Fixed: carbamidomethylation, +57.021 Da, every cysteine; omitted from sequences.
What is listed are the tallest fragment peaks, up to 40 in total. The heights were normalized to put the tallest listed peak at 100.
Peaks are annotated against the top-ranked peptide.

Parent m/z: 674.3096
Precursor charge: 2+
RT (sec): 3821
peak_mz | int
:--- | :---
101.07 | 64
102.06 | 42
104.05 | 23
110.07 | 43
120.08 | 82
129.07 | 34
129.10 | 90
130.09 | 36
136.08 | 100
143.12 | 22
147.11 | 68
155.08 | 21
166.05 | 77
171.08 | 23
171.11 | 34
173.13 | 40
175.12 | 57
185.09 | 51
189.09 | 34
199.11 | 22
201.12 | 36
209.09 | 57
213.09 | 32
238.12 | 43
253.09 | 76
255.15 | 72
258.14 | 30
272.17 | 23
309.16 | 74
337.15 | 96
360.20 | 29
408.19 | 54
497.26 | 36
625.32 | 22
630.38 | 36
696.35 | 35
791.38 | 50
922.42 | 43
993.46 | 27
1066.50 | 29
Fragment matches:
102.06  a1
104.05  Imm-M
129.10  y1-H2O
130.09  y1-NH3
147.11  y1
199.11  a2
209.09  b2-H2O
258.14  y2-H2O
337.15  b4-H2O
408.19  b5-H2O
791.38  y7
922.42  y8
993.46  y9
Leading candidate: EPGAAMSADELEK (0.90)
Modified residues: none
Chemical formula: C55H90N14O23S
Monoisotopic mass: 1346.6024 Da
Mass error: +1.7 ppm
Share of listed intensity explained: 34%
Bonds covered: 4 of 12
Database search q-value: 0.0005

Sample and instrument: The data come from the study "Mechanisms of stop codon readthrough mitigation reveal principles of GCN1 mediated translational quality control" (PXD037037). Species listed for the study: Caenorhabditis elegans and Homo sapiens. The peptides result from digestion with trypsin. Acquired on Q Exactive HF with HCD.